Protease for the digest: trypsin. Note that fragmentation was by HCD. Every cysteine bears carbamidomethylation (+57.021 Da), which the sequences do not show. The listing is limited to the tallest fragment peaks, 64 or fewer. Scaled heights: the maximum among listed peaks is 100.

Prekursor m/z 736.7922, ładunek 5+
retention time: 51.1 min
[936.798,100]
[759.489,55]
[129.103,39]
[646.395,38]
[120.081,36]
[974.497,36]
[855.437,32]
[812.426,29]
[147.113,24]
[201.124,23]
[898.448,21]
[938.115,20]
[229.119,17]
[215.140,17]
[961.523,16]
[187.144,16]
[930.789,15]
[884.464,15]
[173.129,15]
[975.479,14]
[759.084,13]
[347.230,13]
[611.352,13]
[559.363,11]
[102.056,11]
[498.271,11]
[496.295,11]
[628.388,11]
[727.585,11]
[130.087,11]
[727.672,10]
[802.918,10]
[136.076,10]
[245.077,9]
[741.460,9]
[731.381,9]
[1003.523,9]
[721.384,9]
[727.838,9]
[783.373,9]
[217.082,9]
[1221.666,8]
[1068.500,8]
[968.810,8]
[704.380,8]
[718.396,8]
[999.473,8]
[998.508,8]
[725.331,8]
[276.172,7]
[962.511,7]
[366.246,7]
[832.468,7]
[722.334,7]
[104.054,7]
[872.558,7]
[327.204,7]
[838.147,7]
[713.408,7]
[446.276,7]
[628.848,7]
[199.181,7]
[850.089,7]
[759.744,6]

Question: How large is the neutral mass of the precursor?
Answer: Neutral mass: 3678.925 Da; formula: (m/z − 1.00728) × 5.

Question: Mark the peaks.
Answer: 147.11: y1+ +K, 347.23: y3+ +TV, 704.38: y6+ +LED, 832.47: y7+ +K, 961.52: y8+ +E, 1221.67: y10+ +FL, 611.35: y10++, 718.40: y12++ +LT, 1003.52: y18++, 721.38: y19+++ +R, 759.08: y20+++ +L, 812.43: y21+++ +C, 855.44: y22+++ +E, 898.45: y23+++ +E, 936.80: y24+++ +D, 974.50: y25+++ +L, 276.17: b2+ +FK, 446.28: b4+ +GI, 559.36: b5+ +I, 646.40: b6+ +S, 759.49: b7+ +I, 872.56: b8+ +L, 129.10: y1-H2O+, 130.09: y1-NH3+, 628.39: b6-H2O+, 741.46: b7-H2O+, 173.13: internal IS-CO, 187.14: internal LT-CO, 201.12: internal IS, 215.14: internal LT, 217.08: internal TD, 229.12: internal LD, 245.08: internal DE, 102.06: immonium E, 120.08: immonium F

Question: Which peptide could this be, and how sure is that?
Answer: FKGIISILDEECLRPGEATDLTFLEKLEDTVK
Assignment confidence: 99%

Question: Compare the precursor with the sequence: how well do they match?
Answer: The error is +4.9 ppm relative to the theoretical m/z of 736.7886.

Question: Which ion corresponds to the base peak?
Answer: The ion y24+++ gives the peak at m/z 936.798; it corresponds to the last 24 residues (DEECLRPGEATDLTFLEKLEDTVK), charge 3+.

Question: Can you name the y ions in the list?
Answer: y1, y3, y6, y7, y8, y10, y12, y18, y19, y20, y21, y22, y23, y24 and y25.

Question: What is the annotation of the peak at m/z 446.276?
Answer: The annotation at m/z 446.276 is b4+, which stands for the first 4 residues (FKGI), charge 1+.